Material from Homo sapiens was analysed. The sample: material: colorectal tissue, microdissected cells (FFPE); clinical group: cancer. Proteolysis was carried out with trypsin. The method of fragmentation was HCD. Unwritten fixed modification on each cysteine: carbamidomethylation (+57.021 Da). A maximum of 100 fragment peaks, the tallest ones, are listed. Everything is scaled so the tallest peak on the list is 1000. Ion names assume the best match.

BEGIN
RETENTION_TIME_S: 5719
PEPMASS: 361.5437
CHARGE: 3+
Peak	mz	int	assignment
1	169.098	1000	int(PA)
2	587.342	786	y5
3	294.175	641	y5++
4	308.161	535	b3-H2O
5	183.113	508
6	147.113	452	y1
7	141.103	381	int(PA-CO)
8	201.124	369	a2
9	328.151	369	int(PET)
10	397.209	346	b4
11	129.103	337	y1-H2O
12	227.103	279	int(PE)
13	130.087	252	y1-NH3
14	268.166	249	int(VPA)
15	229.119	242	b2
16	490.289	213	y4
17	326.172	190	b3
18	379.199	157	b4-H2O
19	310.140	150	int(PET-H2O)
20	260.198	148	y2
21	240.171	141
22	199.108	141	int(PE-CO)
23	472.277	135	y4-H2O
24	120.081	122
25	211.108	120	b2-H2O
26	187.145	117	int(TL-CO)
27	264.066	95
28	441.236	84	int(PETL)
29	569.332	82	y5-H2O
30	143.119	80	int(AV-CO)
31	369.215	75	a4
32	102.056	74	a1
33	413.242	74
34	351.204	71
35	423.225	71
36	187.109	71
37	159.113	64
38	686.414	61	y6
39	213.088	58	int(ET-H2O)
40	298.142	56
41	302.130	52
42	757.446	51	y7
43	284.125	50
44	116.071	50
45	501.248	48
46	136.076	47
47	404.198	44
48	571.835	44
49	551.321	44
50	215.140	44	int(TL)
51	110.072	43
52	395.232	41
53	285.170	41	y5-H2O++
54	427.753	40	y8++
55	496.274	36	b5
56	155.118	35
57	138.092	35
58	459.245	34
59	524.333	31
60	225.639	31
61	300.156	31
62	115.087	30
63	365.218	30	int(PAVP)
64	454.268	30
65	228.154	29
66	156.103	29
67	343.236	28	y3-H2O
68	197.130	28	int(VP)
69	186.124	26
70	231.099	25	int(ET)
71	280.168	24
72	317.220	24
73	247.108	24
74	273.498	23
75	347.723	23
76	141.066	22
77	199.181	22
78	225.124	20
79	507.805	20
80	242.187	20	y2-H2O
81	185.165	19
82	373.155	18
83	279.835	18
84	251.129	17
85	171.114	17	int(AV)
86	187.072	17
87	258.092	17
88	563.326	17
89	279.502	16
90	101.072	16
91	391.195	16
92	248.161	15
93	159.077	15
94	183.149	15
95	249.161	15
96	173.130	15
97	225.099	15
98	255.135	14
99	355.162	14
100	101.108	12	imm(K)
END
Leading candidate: EVPAVPETLK
Reliability: 99%
Modifications: none; Formula: C49H83N11O16; Precursor error: +6.8 ppm; Share of listed intensity explained: 77%; Cleavages seen: 7 of 9; Observed mass: 1081.609 Da; Stretches of unproven order: E1-V2, E7-T8